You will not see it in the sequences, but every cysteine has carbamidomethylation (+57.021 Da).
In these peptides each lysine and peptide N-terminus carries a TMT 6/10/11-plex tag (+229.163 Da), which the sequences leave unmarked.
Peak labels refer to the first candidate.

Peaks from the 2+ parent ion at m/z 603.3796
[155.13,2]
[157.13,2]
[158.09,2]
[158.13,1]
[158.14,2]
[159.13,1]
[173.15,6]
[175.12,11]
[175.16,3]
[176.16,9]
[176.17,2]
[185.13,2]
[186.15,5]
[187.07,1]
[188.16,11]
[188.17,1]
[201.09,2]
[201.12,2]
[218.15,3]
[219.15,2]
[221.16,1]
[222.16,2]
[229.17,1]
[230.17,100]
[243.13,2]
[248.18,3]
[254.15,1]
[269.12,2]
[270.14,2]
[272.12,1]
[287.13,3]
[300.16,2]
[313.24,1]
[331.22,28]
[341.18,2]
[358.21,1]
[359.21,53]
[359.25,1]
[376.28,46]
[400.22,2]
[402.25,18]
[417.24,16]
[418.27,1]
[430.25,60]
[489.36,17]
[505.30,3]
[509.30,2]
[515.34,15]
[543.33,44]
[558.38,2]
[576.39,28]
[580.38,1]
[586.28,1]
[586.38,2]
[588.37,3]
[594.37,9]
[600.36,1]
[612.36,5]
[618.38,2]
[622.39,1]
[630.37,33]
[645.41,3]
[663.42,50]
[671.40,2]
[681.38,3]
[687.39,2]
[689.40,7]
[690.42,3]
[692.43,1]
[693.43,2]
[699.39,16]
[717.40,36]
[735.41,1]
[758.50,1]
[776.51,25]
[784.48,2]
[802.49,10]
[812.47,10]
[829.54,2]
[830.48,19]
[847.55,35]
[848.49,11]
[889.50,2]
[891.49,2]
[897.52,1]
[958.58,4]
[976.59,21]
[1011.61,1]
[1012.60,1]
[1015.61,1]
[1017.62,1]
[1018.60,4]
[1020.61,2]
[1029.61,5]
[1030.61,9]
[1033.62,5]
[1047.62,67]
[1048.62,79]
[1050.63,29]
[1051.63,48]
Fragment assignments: 376.28 -> y1 +K; 489.36 -> y2 +L; 576.39 -> y3 +S; 663.42 -> y4 +S; 776.51 -> y5 +L; 847.55 -> y6 +A; 359.21 -> b1 +E; 430.25 -> b2 +A; 543.33 -> b3 +L; 630.37 -> b4 +S; 717.40 -> b5 +S; 830.48 -> b6 +L; 359.25 -> y1-NH3; 558.38 -> y3-H2O; 645.41 -> y4-H2O; 758.50 -> y5-H2O; 829.54 -> y6-H2O; 612.36 -> b4-H2O; 699.39 -> b5-H2O; 812.47 -> b6-H2O; 331.22 -> a1; 402.25 -> a2; 515.34 -> a3; 689.40 -> a5; 802.49 -> a6; 594.37 -> p-H2O(2+); 157.13 -> int AL-CO; 185.13 -> int AL; 201.12 -> int LS; 230.17 -> whole tag
Matches:
- EALSSLK - confident
Modifications: only the fixed ones | Calculated monoisotopic mass: 1204.7433 Da | Precursor error: +1.1 ppm | Explained intensity: 61% | Bond coverage: 6 of 6 | Protein's organism: Drosophila melanogaster

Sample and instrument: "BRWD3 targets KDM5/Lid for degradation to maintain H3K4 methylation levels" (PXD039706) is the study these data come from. The sample was obtained from Drosophila melanogaster. Conditions of this sample: material: embryos; time: 18-24 h after egg laying; extract: anti-HA immunoprecipitation; mixed conditions: BRWD3-HA IP and Oregon-R control IP, 3 replicates each. Cleaved with trypsin. How were the spectra acquired? On Orbitrap Fusion, using HCD.